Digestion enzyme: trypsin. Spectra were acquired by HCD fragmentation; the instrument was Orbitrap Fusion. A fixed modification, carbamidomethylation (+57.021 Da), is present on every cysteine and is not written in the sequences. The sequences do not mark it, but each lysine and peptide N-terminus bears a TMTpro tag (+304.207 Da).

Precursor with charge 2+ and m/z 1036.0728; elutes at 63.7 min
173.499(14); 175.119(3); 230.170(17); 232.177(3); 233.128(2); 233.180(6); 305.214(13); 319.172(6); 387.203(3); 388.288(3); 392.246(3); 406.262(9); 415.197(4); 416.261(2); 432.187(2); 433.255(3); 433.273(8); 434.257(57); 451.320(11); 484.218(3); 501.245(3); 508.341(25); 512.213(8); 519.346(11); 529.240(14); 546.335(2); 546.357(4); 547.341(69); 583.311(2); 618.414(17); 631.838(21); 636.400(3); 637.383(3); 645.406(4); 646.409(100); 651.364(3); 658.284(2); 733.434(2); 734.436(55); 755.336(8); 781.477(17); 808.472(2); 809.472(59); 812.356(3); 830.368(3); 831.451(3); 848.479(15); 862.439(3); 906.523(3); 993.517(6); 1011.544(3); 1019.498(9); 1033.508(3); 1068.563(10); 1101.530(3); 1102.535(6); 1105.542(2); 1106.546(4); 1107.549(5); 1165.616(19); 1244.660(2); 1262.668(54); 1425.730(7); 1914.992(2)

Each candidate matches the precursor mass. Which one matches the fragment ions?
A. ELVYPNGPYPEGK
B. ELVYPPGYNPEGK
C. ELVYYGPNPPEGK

It's B: ELVYPPGYNPEGK. Matched b and y ions per candidate: 14 for A, 17 for B and 11 for C.

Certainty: almost certain, 99%
Labelled peaks: 305.214 [whole tag]; 406.262 [a1]; 415.197 [int. YPPG]; 432.187 [int. PGYN]; 434.257 [b1]; 451.320 [y1]; 508.341 [y2]; 519.346 [a2]; 529.240 [int. PPGYN]; 547.341 [b2]; 583.311 [y8^2]; 618.414 [a3]; 631.838 [y9^2]; 637.383 [y3]; 646.409 [b3]; 658.284 [int. PGYNPE]; 734.436 [y4]; 781.477 [a4]; 809.472 [b4]; 831.451 [y5-17]; 848.479 [y5]; 906.523 [b5]; 1011.544 [y6]; 1068.563 [y7]; 1165.616 [y8]; 1244.660 [y9-18]; 1262.668 [y9]; 1425.730 [y10]